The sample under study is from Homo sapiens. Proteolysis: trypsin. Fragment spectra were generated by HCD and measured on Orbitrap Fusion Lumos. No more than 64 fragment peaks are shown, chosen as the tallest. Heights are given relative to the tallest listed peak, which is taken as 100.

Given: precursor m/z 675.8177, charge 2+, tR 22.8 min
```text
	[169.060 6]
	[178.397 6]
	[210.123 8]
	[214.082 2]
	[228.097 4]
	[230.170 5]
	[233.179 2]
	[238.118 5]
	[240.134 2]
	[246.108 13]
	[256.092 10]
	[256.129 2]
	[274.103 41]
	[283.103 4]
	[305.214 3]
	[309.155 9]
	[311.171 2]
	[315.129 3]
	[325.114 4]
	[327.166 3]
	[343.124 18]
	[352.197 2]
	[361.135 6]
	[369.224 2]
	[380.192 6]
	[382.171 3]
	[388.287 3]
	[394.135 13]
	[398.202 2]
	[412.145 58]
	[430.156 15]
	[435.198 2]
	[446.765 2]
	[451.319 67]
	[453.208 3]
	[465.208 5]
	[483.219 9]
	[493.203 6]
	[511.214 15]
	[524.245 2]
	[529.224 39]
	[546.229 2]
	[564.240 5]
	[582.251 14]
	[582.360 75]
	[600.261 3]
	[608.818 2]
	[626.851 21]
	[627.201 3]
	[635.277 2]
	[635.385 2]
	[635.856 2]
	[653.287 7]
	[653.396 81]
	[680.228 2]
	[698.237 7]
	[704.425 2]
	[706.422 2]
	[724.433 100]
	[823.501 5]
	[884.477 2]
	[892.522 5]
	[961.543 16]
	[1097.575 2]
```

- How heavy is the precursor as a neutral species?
  1349.621 Da, the result of (m/z minus 1.00728) times 2.

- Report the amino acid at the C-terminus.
  K = lysine.

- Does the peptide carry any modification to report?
  Yes, the peptide carries acetylation on the N-terminus, phosphorylation on S5 and a TMTpro tag on K10.

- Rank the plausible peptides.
  [Acetyl]-SGSSS[Phospho]VAAMK[TMTpro]
Estimated probability: 0.99

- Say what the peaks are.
  y1 451.319, y2 582.360, y3 653.396, y4 724.433, y5 823.501, b3 274.103, b4 361.135, b6 627.201, b7 698.237, y3-H2O 635.385, y4-H2O 706.422, y6-H3PO4 892.522, y6-H3PO4^2+ 446.765, b2-H2O 169.060, b3-H2O 256.092, b4-H2O 343.124, b5-H3PO4 430.156, b6-H3PO4 529.224, b7-H3PO4 600.261, b7-H2O 680.228, a3 246.108, whole tag 305.214

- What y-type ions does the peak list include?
  y1, y2, y3, y4 and y5.

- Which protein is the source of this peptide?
  Guanine nucleotide-binding protein G(I)/G(S)/G(O) subunit gamma-5 (GNG5, P63218), residues 2 to 11.

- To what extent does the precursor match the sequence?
  Expected m/z 675.8184; deviation -1.1 ppm.

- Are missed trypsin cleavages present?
  No site was missed.